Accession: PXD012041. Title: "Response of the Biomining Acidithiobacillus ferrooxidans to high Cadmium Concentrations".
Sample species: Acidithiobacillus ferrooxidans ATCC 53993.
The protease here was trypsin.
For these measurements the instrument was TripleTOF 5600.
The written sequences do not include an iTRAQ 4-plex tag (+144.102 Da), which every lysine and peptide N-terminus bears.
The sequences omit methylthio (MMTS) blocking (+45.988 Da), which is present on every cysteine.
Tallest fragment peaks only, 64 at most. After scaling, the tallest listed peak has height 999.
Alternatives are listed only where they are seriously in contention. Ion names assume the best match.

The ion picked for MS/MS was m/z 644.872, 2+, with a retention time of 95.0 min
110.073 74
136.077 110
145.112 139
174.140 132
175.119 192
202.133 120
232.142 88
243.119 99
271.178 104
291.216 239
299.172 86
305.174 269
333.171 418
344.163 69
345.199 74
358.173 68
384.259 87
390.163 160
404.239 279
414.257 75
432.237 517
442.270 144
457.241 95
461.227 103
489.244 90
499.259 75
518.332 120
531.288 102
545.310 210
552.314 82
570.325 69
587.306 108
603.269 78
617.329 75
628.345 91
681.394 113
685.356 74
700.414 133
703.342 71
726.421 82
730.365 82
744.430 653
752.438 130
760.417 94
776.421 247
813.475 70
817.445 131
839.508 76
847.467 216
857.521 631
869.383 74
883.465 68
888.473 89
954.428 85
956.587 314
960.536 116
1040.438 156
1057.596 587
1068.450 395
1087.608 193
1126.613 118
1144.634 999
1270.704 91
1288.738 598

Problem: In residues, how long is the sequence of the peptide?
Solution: A total of 12 residues.

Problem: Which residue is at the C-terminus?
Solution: Residue: arginine (R).

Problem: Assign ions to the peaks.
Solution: 175.119 y1, 202.133 b1, 271.178 y2-NH3, 299.172 int GGAL, 305.174 a2, 333.171 b2, 384.259 y3-NH3, 404.239 a3, 432.237 b3, 726.421 y8-H2O, 744.430 y8, 760.417 b7, 817.445 b8, 839.508 y9-H2O, 857.521 y9, 888.473 b9, 956.587 y10, 1087.608 y11

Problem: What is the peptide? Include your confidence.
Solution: GMVLTGGGALLR
Chance of being right: 0.99
Other candidates: none close

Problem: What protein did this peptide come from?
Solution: Cell shape-determining protein MreB (mreB, A0A2W1KDQ0), residues 291 to 302.

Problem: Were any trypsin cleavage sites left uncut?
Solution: No missed cleavages.

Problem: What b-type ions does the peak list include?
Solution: b1, b2, b3, b7, b8 and b9.

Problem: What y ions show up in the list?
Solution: y1, y8, y9, y10 and y11.